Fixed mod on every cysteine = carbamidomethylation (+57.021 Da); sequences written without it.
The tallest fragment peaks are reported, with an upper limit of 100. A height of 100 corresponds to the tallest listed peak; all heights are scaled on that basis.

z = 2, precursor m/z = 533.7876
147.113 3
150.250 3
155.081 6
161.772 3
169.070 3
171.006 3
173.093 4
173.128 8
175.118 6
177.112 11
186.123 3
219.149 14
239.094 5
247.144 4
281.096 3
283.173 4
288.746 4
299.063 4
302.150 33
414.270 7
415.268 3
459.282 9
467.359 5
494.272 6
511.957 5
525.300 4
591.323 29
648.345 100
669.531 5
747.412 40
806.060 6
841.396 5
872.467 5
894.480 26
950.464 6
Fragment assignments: {"175.12": "y1 +R", "494.27": "y4 +AFT", "591.32": "y5 +P", "648.35": "y6 +G", "747.41": "y7 +V", "894.48": "y8 +F", "173.09": "b2 +AT", "155.08": "b2-18", "302.15": "b3-18", "219.15": "internal FV-28", "247.14": "internal FV"}
Ranking:
* ATFVGPAFTR [99%]
Modified residues: none
Formula: C50H75N13O13
Precursor mass error: -0.1 ppm
Cleavages seen: 6 of 9
Measured neutral mass: 1065.561 Da
Residues the ladder does not order: A1-T2, A7-T9

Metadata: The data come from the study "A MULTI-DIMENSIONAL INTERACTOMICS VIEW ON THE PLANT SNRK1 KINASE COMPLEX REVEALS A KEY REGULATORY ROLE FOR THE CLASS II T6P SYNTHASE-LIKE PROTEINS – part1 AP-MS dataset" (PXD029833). Derived from Arabidopsis thaliana. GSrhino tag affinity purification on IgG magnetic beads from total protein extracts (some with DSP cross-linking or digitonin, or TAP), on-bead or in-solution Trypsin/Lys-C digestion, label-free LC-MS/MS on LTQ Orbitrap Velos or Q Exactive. For digestion, trypsin was used.